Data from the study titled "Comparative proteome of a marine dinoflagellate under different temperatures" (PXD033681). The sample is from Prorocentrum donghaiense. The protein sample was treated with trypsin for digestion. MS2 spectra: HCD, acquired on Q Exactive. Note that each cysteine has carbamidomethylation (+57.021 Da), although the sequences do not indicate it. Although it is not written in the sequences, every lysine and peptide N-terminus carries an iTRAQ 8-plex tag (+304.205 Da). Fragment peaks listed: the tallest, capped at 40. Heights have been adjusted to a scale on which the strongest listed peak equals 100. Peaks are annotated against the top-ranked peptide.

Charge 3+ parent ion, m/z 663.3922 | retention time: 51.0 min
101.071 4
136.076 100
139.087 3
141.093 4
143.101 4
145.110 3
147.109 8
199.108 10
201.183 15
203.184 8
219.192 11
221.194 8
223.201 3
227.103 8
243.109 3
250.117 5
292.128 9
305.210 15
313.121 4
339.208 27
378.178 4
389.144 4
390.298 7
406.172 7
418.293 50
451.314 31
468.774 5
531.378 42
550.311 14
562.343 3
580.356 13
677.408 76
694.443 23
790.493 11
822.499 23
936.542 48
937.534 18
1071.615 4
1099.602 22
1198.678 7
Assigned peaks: 451.31 (y1 +K), 580.36 (y2 +E), 677.41 (y3 +P), 339.21 (y3 2+), 790.49 (y4 +I), 418.29 (b1 +I), 531.38 (b2 +L), 694.44 (b3 +Y), 822.50 (b4 +Q), 936.54 (b5 +N), 1099.60 (b6 +Y), 1198.68 (b7 +V), 562.34 (y2-H2O), 390.30 (a1), 1071.62 (a6), 199.11 (int. PE-CO), 227.10 (int. PE), 243.11 (int. QN), 292.13 (int. YQ), 406.17 (int. YQN), 101.07 (imm. Q), 136.08 (imm. Y), 305.21 (whole tag)
Interpretation: ILYQNYVIPEK
Posterior probability: 0.99
Mods: only the fixed ones
Molecular formula: C80[13C]14H150N20[15N]2O24
Precursor error: -2.8 ppm
Bond coverage: 10 of 10
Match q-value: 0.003
Peptide ends: one end was not made by the enzyme